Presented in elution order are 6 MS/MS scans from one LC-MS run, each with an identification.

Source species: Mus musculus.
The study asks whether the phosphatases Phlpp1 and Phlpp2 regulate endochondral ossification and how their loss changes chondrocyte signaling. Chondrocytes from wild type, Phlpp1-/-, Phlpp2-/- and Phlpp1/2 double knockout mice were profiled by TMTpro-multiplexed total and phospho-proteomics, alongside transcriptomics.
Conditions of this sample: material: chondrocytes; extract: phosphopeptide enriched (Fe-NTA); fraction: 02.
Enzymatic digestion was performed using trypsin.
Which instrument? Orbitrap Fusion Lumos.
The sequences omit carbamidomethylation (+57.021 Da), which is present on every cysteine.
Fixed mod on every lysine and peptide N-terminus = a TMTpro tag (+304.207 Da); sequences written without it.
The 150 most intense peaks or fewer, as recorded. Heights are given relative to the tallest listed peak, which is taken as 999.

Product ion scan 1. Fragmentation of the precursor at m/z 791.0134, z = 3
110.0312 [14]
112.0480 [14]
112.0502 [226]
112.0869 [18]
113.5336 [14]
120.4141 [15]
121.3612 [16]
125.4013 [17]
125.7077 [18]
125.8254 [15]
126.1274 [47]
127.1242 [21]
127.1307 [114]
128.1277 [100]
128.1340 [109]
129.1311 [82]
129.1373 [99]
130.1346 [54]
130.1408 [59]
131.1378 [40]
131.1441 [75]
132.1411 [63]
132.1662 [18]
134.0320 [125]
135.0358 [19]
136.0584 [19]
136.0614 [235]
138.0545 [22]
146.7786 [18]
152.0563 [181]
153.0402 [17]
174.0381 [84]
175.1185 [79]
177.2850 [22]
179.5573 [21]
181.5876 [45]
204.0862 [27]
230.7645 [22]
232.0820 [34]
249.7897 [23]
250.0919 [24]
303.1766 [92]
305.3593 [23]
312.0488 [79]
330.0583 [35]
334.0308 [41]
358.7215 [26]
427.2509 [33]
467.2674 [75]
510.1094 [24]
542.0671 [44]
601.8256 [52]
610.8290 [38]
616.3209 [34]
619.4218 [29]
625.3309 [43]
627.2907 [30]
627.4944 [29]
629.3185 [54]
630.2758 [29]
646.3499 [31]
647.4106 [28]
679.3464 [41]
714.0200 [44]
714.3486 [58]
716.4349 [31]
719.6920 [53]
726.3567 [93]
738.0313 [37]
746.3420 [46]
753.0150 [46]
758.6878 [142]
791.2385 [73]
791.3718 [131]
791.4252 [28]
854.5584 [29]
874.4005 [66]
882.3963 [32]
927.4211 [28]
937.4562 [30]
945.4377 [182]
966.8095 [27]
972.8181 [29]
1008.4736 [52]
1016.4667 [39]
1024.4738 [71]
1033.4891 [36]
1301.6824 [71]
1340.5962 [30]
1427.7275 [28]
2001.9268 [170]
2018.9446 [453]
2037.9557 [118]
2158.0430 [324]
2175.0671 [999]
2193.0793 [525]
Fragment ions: imm. R-NH3 112.0869 | reporter 126.1274 | reporter 127.1242 | reporter 127.1307 | reporter 128.1277 | reporter 128.1340 | reporter 129.1311 | reporter 129.1373 | reporter 130.1346 | reporter 130.1408 | reporter 131.1378 | reporter 131.1441 | reporter 132.1411 | y1 175.1185 | y2 303.1766 | b4-H3PO4²⁺ 358.7215 | b5-H3PO4²⁺ 427.2509 | a3 619.4218 | b3 647.4106 | b4-H3PO4 716.4349 | y6 746.3420 | y7 874.4005 | y8-H2O 927.4211 | y8 945.4377
Proposed peptide: RSVS[+79.9663]HGS[+79.9663]NHAQNAEEQR
How sure: fairly confident
Other candidates: RS[+79.9663]VSHGS[+79.9663]NHAQNAEEQR (doubtful)

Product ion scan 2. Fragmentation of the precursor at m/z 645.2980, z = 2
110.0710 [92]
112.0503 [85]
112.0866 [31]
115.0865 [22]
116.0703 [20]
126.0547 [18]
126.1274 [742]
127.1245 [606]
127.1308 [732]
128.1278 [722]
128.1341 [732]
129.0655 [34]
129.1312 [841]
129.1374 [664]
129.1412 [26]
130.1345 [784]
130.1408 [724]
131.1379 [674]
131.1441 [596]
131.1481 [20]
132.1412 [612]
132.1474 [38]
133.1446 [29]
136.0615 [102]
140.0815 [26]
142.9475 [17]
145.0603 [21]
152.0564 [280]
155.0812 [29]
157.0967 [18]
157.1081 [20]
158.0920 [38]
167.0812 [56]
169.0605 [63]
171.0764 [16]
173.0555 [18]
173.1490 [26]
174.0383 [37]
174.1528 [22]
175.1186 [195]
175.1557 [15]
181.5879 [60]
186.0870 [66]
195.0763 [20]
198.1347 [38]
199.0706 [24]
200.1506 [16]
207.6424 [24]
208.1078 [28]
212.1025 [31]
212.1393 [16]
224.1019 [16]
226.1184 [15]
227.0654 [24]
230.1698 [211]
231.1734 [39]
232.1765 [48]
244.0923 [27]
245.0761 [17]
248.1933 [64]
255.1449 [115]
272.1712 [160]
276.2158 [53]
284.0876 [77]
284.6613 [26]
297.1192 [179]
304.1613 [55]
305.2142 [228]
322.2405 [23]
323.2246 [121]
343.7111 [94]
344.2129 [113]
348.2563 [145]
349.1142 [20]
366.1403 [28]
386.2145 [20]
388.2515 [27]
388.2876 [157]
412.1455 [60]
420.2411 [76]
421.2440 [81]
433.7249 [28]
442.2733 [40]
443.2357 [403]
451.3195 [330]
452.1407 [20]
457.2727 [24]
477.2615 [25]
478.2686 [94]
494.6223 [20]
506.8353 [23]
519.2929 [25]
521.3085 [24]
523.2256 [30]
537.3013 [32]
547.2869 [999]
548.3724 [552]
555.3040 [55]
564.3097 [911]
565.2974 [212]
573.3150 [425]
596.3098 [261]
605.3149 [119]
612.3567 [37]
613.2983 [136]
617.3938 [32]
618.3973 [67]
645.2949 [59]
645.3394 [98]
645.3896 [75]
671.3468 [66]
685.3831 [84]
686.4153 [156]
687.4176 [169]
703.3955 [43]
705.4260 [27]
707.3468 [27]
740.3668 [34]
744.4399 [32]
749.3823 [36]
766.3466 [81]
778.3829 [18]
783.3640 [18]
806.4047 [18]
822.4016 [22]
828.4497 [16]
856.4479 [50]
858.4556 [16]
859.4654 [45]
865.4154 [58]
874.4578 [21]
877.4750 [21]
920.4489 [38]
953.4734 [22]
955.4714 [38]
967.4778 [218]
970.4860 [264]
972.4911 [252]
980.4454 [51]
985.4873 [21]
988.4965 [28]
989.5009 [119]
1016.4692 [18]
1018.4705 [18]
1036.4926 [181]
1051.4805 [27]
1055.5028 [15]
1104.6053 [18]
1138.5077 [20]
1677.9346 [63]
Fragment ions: imm. R-NH3 112.0866 | reporter 126.1274 | reporter 127.1245 | reporter 127.1308 | reporter 128.1278 | reporter 128.1341 | reporter 129.1312 | reporter 129.1374 | reporter 129.1412 | reporter 130.1345 | reporter 130.1408 | reporter 131.1379 | reporter 131.1441 | reporter 131.1481 | reporter 132.1412 | reporter 132.1474 | reporter 133.1446 | y1-H2O 157.1081 | y1-NH3 158.0920 | y1 175.1186 | y2-NH3 255.1449 | y2 272.1712 | whole tag 305.2142 | y3 386.2145 | y4 443.2357 | precursor-H3PO4²⁺ 596.3098 | precursor-CH4SO²⁺ 613.2983 | precursor²⁺ 645.2949 | y6 671.3468 | y7-H3PO4 740.3668 | b4-H3PO4 749.3823 | b4-CH4SO 783.3640 | b5-H3PO4 806.4047 | b6-H3PO4 920.4489 | b7-CH4SO 1051.4805
Proposed peptide: M[+15.9949]S[+79.9663]LDGNPR
How sure: fairly confident
Other candidates: none found

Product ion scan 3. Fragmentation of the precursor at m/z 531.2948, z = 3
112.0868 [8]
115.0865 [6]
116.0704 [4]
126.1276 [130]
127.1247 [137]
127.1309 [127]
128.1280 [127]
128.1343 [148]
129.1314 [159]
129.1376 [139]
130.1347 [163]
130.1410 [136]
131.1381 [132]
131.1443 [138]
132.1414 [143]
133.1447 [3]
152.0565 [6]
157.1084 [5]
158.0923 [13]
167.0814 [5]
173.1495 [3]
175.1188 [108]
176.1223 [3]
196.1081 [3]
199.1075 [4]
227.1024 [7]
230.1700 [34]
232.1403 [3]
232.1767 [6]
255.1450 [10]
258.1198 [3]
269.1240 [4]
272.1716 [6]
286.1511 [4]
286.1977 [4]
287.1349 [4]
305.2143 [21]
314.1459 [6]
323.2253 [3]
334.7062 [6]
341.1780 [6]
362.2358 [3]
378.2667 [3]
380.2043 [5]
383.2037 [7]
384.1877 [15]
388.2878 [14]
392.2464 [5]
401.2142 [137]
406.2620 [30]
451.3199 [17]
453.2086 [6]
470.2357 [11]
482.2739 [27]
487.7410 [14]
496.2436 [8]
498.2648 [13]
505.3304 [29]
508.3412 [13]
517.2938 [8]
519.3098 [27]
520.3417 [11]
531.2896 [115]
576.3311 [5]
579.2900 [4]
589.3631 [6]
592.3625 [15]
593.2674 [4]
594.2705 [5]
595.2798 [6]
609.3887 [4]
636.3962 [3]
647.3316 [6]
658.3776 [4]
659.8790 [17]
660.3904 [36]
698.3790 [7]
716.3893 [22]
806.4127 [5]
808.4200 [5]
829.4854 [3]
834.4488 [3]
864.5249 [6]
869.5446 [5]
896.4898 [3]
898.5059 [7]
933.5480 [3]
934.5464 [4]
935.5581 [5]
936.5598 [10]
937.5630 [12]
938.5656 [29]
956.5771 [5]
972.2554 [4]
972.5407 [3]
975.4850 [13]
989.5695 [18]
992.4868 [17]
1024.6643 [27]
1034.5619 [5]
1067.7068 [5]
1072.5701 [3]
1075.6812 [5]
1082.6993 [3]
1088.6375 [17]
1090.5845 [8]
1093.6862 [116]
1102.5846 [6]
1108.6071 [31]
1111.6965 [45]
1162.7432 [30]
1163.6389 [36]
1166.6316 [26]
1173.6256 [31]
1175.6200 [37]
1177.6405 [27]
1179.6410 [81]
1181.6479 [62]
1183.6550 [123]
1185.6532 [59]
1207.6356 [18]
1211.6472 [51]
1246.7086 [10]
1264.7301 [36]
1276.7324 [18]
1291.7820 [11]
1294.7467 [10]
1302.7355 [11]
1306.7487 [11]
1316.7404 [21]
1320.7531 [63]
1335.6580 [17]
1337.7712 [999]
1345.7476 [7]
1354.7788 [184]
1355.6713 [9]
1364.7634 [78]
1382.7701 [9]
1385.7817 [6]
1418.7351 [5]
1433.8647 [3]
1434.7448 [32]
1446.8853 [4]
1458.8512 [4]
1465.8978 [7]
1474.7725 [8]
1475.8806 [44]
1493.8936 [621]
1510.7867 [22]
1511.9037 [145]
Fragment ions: imm. R-NH3 112.0868 | reporter 126.1276 | reporter 127.1247 | reporter 127.1309 | reporter 128.1280 | reporter 128.1343 | reporter 129.1314 | reporter 129.1376 | reporter 130.1347 | reporter 130.1410 | reporter 131.1381 | reporter 131.1443 | reporter 132.1414 | reporter 133.1447 | y1-H2O 157.1084 | y1-NH3 158.0923 | y1 175.1188 | y1+i 176.1223 | y2-H2O 286.1511 | y2-NH3 287.1349 | whole tag 305.2143 | a1 378.2667 | y3-H2O 383.2037 | y3-NH3 384.1877 | y3 401.2142 | b1 406.2620 | y4-H3PO4 470.2357 | b2 505.3304 | b3 592.3625 | b7-H3PO4²⁺ 660.3904 | y6-H3PO4 989.5695 | b4 1024.6643 | y7-H3PO4 1088.6375 | b5-H3PO4 1093.6862
Proposed peptide: TVSKS[+79.9663]PER
How sure: fairly confident
Other candidates: none found

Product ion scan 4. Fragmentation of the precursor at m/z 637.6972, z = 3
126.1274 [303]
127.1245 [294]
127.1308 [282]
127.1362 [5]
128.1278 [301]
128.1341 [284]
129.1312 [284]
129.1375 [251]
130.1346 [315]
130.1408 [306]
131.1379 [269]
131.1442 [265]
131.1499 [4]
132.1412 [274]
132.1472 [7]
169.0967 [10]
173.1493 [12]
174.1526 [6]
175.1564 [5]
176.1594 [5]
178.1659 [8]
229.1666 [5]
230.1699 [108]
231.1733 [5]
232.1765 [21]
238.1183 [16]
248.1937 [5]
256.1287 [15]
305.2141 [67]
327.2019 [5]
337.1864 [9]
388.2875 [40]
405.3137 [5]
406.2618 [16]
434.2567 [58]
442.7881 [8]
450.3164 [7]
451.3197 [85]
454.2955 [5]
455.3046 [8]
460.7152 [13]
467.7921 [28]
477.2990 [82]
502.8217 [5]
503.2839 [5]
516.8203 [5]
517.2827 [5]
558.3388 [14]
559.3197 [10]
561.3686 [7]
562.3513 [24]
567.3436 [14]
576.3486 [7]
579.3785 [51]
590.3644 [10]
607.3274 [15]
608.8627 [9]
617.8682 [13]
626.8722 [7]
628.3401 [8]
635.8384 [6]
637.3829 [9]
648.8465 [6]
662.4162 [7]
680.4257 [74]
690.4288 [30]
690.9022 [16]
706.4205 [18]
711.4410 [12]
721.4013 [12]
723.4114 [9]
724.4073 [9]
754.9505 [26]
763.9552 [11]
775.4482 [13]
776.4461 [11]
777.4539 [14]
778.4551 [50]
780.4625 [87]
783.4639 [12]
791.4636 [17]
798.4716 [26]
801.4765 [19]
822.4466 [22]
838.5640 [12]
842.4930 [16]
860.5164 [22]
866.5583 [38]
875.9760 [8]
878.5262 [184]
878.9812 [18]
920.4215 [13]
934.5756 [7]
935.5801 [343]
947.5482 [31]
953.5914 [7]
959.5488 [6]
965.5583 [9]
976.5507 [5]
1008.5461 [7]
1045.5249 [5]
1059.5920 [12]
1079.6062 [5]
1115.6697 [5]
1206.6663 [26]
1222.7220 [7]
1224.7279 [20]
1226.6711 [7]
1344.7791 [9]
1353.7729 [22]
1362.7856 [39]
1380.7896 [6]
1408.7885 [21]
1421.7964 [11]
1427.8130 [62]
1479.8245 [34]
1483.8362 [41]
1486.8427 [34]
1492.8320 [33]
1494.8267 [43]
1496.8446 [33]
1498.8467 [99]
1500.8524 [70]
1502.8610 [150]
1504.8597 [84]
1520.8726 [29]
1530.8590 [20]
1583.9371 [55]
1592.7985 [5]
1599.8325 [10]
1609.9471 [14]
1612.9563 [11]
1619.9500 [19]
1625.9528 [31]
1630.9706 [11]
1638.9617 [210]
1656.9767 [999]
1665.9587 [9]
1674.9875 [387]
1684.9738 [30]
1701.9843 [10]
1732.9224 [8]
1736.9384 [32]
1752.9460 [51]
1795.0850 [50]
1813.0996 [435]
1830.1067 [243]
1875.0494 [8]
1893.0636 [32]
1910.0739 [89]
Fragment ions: reporter 126.1274 | reporter 127.1245 | reporter 127.1308 | reporter 127.1362 | reporter 128.1278 | reporter 128.1341 | reporter 129.1312 | reporter 129.1375 | reporter 130.1346 | reporter 130.1408 | reporter 131.1379 | reporter 131.1442 | reporter 131.1499 | reporter 132.1412 | reporter 132.1472 | whole tag 305.2141 | a1 406.2618 | b1 434.2567 | y1 451.3197 | b4-H3PO4²⁺ 516.8203 | b3²⁺ 517.2827 | y2-H2O 561.3686 | y2-NH3 562.3513 | b5-H3PO4²⁺ 567.3436 | y2 579.3785 | b5-H2O²⁺ 607.3274 | b6-H3PO4²⁺ 617.8682 | y3-H2O 662.4162 | y3 680.4257 | y7-H3PO4²⁺ 690.4288 | a2 838.5640 | y5-H2O 860.5164 | b2 866.5583 | y5 878.5262 | b3-H3PO4 935.5801 | y6-H3PO4 947.5482 | y6 1045.5249 | b7-H3PO4 1362.7856
Proposed peptide: EKS[+79.9663]PTTQK
How sure: fairly confident
Other candidates: none found

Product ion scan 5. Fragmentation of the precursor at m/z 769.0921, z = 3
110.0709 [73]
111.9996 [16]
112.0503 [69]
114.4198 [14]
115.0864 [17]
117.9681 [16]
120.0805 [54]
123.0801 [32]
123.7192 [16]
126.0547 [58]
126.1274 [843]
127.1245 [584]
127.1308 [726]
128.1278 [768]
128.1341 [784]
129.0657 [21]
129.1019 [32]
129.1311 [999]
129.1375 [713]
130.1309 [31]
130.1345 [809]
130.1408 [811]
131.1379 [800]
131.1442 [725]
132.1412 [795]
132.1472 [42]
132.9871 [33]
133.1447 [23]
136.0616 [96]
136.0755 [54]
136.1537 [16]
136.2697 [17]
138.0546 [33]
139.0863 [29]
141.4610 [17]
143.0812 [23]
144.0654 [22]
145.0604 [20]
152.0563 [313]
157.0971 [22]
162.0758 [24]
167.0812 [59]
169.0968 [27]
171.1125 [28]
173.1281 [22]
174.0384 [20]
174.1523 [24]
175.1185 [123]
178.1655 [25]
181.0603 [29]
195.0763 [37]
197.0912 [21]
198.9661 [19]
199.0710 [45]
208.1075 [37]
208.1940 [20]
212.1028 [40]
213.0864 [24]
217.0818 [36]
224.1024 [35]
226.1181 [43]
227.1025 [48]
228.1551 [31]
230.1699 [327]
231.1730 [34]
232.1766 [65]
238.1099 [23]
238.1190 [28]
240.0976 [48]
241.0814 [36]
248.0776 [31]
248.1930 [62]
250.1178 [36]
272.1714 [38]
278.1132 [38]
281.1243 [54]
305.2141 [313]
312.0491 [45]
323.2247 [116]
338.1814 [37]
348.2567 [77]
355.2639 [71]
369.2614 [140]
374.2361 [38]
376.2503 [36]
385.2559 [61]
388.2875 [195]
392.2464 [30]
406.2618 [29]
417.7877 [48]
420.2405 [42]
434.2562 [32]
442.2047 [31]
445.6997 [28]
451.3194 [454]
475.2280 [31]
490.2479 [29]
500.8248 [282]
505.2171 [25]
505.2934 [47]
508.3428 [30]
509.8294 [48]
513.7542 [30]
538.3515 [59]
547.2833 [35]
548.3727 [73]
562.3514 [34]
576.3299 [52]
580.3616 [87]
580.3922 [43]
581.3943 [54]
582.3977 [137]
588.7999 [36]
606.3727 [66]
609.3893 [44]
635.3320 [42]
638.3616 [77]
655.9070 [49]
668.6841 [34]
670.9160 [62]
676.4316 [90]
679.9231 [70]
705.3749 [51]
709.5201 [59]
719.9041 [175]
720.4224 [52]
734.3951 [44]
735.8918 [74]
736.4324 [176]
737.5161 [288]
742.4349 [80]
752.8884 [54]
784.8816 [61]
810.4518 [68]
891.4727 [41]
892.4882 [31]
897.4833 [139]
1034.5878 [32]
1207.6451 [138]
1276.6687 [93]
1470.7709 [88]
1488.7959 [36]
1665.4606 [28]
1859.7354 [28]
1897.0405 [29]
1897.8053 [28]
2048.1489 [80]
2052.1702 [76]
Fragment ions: reporter 126.1274 | reporter 127.1245 | reporter 127.1308 | reporter 128.1278 | reporter 128.1341 | reporter 129.1311 | reporter 129.1375 | reporter 130.1309 | reporter 130.1345 | reporter 130.1408 | reporter 131.1379 | reporter 131.1442 | reporter 132.1412 | reporter 132.1472 | reporter 133.1447 | whole tag 305.2141 | b1²⁺ 369.2614 | b2²⁺ 417.7877 | y1 451.3194 | b4-H3PO4²⁺ 500.8248 | y7-NH3²⁺ 547.2833 | y2-H2O 562.3514 | y2 580.3616 | b6-H3PO4²⁺ 606.3727 | b7-H3PO4²⁺ 655.9070 | a1 709.5201 | y11-H3PO4²⁺ 735.8918 | precursor-H3PO4³⁺ 736.4324 | b1 737.5161 | y11²⁺ 784.8816 | y4 810.4518 | y5 897.4833 | y8 1207.6451 | y9-H3PO4 1276.6687 | y11-H3PO4 1470.7709
Proposed peptide: KPPS[+79.9663]PNVSTEEK
How sure: confident
Other candidates: none found

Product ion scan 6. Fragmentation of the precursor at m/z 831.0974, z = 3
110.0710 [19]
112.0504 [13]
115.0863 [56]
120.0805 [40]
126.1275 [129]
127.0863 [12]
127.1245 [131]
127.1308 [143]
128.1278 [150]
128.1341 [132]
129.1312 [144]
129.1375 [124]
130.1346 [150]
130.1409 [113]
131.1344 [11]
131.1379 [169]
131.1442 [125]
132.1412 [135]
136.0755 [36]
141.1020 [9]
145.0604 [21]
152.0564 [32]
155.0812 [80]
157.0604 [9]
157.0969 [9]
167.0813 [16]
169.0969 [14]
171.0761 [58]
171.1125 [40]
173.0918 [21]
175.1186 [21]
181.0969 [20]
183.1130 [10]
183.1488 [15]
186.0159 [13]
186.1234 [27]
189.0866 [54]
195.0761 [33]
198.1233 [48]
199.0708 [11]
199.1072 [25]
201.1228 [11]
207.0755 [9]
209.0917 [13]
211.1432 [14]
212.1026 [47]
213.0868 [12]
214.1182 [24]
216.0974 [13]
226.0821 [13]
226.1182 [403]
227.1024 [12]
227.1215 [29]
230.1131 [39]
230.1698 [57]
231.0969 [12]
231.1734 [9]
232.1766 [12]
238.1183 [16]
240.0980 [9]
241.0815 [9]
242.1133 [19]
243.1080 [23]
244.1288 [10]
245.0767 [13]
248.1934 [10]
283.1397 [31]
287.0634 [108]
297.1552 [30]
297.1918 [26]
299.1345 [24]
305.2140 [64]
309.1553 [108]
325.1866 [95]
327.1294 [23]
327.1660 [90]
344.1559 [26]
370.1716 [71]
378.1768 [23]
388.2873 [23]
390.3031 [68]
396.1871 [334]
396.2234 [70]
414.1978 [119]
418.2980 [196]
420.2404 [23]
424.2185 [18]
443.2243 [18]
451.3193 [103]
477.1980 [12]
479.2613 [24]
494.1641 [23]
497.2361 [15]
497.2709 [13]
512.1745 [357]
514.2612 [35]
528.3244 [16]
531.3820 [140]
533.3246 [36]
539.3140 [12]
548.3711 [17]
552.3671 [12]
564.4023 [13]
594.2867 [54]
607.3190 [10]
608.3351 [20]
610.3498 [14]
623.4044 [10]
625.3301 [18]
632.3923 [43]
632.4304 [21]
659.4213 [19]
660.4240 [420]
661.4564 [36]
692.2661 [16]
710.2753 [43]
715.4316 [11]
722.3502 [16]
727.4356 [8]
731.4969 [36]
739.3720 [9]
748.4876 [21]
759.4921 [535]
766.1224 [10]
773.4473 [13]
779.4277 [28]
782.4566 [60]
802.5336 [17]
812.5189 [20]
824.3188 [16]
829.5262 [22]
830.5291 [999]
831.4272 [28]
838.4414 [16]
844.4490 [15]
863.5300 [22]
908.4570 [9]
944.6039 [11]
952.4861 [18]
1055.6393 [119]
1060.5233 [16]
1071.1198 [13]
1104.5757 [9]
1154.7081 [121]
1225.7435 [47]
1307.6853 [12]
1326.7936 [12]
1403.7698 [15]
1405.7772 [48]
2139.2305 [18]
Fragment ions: reporter 126.1275 | internal PG-CO 127.0863 | reporter 127.1245 | reporter 127.1308 | reporter 128.1278 | reporter 128.1341 | reporter 129.1312 | reporter 129.1375 | reporter 130.1346 | reporter 130.1409 | reporter 131.1344 | reporter 131.1379 | reporter 131.1442 | reporter 132.1412 | internal AP-CO 141.1020 | internal PG 155.0812 | internal AP 169.0969 | internal VA 171.1125 | internal AT 173.0918 | internal PT-H2O 181.0969 | internal NV-CO 186.1234 | y2-H3PO4 189.0866 | internal PQ-CO 198.1233 | internal PT 199.1072 | internal NP 212.1026 | internal NV 214.1182 | internal PQ 226.1182 | internal PQ+i 227.1215 | internal TQ 230.1131 | internal QN 243.1080 | y2 287.0634 | internal APQ 297.1552 | whole tag 305.2140 | internal PQV 325.1866 | internal TPGA 327.1660 | internal TQN 344.1559 | a1 390.3031 | internal VAPQ 396.2234 | y5-H3PO4 414.1978 | b1 418.2980 | internal PTPGA 424.2185 | internal TQNV 443.2243 | y5-H2O 494.1641 | internal PQVAT 497.2709 | y5 512.1745 | b2 531.3820 | internal PQVATQ 625.3301 | a3 632.4304 | b3 660.4240 | y7-H2O 692.2661 | y7 710.2753 | a4 731.4969 | b4 759.4921 | b5-H2O 812.5189 | y8 824.3188 | b7 1055.6393 | b8 1154.7081 | b9 1225.7435 | b10 1326.7936
Proposed peptide: IIEVAPQVATQNVNPTPGAT[+79.9663]S
How sure: fairly confident
Other candidates: IIEVAPQVATQNVNPTPGATS[+79.9663] (doubtful)